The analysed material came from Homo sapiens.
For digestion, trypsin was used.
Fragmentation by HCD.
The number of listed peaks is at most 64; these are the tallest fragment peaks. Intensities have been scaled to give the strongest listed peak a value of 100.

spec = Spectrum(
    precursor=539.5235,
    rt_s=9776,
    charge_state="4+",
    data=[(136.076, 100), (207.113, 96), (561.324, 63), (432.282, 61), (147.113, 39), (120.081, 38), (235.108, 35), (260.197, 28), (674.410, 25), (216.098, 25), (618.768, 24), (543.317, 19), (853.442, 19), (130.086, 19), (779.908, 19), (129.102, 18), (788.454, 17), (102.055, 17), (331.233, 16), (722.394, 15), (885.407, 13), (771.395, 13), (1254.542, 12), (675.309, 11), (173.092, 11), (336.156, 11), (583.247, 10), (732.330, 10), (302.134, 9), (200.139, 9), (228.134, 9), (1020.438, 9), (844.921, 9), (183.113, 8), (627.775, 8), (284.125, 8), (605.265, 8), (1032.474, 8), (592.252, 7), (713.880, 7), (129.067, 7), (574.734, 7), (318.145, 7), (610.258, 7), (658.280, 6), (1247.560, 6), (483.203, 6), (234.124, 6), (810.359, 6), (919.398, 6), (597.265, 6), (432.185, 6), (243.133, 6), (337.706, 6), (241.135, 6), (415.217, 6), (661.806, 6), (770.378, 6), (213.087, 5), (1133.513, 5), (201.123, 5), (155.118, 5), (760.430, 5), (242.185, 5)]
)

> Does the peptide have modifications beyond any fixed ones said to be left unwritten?
No modification to report.

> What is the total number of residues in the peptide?
A total of 19 residues.

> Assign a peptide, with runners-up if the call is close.
AYTNFDAERDALNIETAIK - 0.99

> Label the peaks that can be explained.
Y immonium at 136.076, a2 at 207.113, y5 at 561.324, y4 at 432.282, y1 at 147.113, F immonium at 120.081, b2 at 235.108, y2 at 260.197, y6 at 674.410, int(TN) at 216.098, b11-18^2+ at 618.768, y5-18 at 543.317, y15^2+ at 853.442, y1-17 at 130.086, y14^2+ at 779.908, y1-18 at 129.102, y7 at 788.454, E immonium at 102.055, y3 at 331.233, y13^2+ at 722.394, y14-17^2+ at 771.395, b11 at 1254.542, b12-18^2+ at 675.309, int(TA) at 173.092, b3 at 336.156, b10-18^2+ at 583.247, b13-18^2+ at 732.330, int(ETA) at 302.134, int(LN-28) at 200.139, int(LN) at 228.134, y15-17^2+ at 844.921, b11^2+ at 627.775, int(ETA-18) at 284.125, b10^2+ at 592.252, y13-17^2+ at 713.880, b3-18 at 318.145, b5 at 597.265, b4-18 at 432.185, int(IE) at 243.133, y6^2+ at 337.706, int(IETA) at 415.217, y2-18 at 242.185